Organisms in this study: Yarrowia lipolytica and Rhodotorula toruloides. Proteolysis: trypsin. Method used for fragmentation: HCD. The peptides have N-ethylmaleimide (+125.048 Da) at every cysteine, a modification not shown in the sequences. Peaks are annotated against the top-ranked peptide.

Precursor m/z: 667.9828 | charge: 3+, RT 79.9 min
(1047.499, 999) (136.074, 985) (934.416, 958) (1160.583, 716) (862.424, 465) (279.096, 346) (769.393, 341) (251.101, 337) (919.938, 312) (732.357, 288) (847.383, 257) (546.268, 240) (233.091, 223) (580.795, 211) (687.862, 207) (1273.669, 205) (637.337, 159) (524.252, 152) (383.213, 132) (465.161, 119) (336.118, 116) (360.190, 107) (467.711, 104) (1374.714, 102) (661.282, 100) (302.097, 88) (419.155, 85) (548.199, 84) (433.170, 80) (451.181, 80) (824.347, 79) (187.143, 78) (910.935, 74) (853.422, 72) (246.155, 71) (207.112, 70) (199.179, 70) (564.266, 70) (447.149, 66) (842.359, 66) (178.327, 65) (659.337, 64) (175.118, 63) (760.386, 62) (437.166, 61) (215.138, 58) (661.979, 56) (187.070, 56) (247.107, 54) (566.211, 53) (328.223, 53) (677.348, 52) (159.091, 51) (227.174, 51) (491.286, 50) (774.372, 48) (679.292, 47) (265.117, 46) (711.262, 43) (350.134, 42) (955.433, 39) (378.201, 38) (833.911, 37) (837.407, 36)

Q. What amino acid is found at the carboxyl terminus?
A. It is arginine (R).

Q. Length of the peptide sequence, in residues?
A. The peptide is 16 residues long.

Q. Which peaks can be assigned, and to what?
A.
1047.499: y8
136.074: Imm-Y
934.416: y7
1160.583: y9
862.424: y14^2+
279.096: b2
769.393: y12^2+
251.101: a2
919.938: y15^2+
732.357: y5
847.383: y6
580.795: y9^2+
687.862: y11^2+
1273.669: y10
637.337: y10^2+
524.252: y8^2+
383.213: y3
465.161: b4
336.118: b3
360.190: internal-YTI-H2O
467.711: y7^2+
1374.714: y11
302.097: internal-DGE
451.181: internal-GEYT
824.347: b7-H2O
187.143: internal-TI-CO
910.935: y15-H2O^2+
853.422: y14-H2O^2+
246.155: y2
199.179: internal-II-CO
447.149: b4-H2O
842.359: b7
175.118: y1
760.386: y12-H2O^2+
437.166: a4
215.138: internal-TI
661.979: precursor-H2O^3+
187.070: internal-GE
247.107: internal-YT-H2O
328.223: internal-TII
159.091: Imm-W
227.174: internal-II
491.286: internal-YTII
265.117: internal-YT
711.262: b6-H2O
350.134: internal-GEY
955.433: b8
378.201: internal-YTI
833.911: y13^2+

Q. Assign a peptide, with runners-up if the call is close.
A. YDGEYTIILSDWYHAR (99%)

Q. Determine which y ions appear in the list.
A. y1, y2, y3, y5, y6, y7, y8, y9, y10, y11, y12, y13, y14 and y15.

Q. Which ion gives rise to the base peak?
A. The ion y8 gives the peak at m/z 1047.499; it corresponds to the last 8 residues (LSDWYHAR), charge 1+.

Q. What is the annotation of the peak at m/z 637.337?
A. mz=637.337; ion=y10^2+; description=the last 10 residues (IILSDWYHAR), charge 2+